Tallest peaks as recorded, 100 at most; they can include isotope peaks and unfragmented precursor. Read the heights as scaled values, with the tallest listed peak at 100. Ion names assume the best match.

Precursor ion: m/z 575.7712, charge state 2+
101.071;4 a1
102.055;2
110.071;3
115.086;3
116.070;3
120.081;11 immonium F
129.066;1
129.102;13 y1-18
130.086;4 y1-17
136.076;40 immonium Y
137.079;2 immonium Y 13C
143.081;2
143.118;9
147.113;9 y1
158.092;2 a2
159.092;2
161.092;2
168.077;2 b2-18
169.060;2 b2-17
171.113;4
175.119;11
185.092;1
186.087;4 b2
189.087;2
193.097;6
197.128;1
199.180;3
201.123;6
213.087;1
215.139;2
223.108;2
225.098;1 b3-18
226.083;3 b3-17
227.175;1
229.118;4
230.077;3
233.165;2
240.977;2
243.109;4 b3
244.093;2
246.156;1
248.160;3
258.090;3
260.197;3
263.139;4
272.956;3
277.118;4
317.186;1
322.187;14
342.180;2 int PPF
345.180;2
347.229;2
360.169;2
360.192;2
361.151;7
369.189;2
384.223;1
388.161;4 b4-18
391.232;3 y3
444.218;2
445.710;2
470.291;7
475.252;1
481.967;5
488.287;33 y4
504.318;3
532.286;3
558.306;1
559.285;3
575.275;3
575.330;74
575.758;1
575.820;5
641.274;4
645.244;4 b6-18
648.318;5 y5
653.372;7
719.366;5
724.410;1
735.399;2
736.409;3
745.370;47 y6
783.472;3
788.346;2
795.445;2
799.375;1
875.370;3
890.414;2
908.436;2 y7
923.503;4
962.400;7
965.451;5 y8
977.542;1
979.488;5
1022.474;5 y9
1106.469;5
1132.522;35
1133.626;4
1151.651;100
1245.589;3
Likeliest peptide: QGGYPC(cam)PPFK
Probability: 99%
Mods: carbamidomethylation on C6 | Molecular formula: C53H75N13O14S | Monoisotopic mass: 1149.5277 Da | Mass error: +0.1 ppm | Matched intensity: 32% | Bonds covered: 8 of 9 | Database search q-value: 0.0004 | Precursor neutral mass: 1149.528 Da

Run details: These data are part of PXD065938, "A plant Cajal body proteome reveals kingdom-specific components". Organism of origin: Nicotiana benthamiana. Sample details: material: leaf nuclear fractions and isolated Cajal bodies; extract: fluorescence-activated sorted nuclei and particles, crosslink reversed; method: label-free, Orbitrap Exploris 480, top20 HCD; pooled peak list. Protease used: trypsin. These are deconvoluted peaks, so an ion of higher charge, the precursor included, can appear at its 1+ m/z.